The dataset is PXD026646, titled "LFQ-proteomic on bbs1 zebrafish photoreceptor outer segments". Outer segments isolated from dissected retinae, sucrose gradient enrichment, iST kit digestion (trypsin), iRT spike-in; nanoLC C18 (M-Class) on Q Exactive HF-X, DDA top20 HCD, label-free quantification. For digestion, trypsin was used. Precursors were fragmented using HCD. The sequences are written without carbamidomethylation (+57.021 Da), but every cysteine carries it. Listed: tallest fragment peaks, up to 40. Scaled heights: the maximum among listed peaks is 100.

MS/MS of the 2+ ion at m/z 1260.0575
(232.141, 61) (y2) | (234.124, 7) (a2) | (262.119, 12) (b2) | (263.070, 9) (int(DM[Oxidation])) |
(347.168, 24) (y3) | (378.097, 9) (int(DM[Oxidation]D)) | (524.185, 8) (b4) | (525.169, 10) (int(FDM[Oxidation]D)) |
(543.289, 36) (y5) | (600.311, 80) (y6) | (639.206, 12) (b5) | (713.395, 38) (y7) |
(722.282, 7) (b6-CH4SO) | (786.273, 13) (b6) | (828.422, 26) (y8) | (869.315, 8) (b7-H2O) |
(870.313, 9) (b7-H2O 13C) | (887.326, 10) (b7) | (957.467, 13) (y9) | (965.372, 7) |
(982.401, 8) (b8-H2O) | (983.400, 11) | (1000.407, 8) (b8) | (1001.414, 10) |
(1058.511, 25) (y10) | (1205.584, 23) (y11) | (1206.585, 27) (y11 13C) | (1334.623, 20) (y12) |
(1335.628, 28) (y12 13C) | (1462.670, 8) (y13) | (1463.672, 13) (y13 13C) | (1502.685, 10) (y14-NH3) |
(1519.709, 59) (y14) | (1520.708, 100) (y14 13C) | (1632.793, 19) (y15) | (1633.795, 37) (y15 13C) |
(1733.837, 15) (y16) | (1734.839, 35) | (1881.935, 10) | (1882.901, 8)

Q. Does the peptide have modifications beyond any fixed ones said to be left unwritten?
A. Yes. On the peptide: oxidation on M4.

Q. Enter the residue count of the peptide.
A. Peptide length = 22 residues.

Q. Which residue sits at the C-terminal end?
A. R, arginine.

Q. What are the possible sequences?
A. NFDM[Oxidation]DFTLGQEFTEDLGPVDGR
Certainty: 0.99